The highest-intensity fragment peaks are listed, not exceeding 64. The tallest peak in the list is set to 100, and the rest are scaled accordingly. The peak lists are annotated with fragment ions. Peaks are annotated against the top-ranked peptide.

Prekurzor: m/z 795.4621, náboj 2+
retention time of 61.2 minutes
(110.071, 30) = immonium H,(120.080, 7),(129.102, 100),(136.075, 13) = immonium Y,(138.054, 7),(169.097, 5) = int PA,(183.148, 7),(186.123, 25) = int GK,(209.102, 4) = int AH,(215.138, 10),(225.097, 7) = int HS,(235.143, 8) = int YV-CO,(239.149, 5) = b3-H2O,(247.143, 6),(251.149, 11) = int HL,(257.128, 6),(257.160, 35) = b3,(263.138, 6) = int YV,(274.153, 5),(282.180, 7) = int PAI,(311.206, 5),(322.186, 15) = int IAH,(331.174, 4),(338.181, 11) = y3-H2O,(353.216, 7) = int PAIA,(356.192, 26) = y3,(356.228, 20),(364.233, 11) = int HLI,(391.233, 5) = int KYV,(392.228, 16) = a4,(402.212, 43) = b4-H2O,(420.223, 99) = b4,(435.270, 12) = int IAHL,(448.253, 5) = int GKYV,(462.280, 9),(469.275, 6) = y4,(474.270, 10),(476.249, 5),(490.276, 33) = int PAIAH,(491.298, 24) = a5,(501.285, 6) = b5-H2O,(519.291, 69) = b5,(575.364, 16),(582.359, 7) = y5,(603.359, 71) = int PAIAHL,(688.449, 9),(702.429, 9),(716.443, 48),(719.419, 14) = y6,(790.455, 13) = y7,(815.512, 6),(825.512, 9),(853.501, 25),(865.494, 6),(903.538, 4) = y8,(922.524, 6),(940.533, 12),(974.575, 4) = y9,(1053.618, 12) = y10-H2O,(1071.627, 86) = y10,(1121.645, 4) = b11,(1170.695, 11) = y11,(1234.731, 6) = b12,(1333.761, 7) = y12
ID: AGKYVPAIAHLIHSL (99%)
Mods: none; Monoisotopic mass: 1588.9089 Da; Intensity explained: 69%; Bond coverage: 10 of 14; Protein match: Probable serine carboxypeptidase CPVL (CPVL, Q9H3G5); Protein positions: 206-220; Species: Homo sapiens; Observed mass: 1588.910 Da; Order not fixed by the main ion series: A1-K3, H13-L15

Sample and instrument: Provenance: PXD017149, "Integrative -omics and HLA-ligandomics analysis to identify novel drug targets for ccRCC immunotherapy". Taxon: Homo sapiens. The sample: material: tumor tissue; clinical group: clear cell renal cell carcinoma; extract: HLA class II peptides (Tü39 and L243 immunoprecipitation). Measurement was carried out with no protease digestion. Peptides were fragmented with HCD and the spectra were recorded on LTQ Orbitrap.